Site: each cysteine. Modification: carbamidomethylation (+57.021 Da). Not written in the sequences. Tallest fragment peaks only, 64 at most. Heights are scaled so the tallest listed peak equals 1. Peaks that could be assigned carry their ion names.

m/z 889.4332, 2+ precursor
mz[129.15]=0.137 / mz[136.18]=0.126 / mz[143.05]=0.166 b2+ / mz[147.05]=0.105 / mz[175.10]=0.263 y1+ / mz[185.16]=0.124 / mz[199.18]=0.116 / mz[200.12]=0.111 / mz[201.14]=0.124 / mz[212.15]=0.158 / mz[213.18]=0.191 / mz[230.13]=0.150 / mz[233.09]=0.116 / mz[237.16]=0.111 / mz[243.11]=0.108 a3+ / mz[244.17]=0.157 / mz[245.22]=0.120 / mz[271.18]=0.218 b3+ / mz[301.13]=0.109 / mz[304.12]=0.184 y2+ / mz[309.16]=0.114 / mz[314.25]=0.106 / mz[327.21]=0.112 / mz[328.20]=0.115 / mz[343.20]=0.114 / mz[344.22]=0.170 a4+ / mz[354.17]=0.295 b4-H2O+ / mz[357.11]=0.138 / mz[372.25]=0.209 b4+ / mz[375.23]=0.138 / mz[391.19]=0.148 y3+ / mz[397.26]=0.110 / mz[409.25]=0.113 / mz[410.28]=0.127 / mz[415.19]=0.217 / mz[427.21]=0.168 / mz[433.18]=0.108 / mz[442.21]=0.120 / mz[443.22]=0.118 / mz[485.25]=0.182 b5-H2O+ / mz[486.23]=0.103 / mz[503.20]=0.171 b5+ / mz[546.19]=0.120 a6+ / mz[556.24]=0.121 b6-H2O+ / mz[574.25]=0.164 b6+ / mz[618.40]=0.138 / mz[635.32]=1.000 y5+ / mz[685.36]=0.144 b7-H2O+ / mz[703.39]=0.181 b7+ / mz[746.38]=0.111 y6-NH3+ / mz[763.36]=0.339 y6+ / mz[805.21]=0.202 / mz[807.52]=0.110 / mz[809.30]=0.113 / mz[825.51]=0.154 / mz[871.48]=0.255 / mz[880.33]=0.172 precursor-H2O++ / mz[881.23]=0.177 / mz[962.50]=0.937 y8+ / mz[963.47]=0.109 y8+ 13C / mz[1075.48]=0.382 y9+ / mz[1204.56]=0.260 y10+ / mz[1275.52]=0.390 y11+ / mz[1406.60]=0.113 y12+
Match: AAQTMAEIAQQPFSER 99%
Molecular formula: C75H120N22O26S; Intensity explained: 57%; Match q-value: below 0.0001; Neutral mass: 1776.852 Da; Order taken from the database: A9-Q10, P12-F13

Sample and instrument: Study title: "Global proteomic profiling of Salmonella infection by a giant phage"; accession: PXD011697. Sample species: Salmonella phage SPN3US. Experimental condition: material: cells; medium: M9CA medium with glucose. Peptides were produced with trypsin as the protease. The spectra were recorded on Orbitrap Fusion Lumos. The fragment scans are low resolution (about ±0.5 m/z).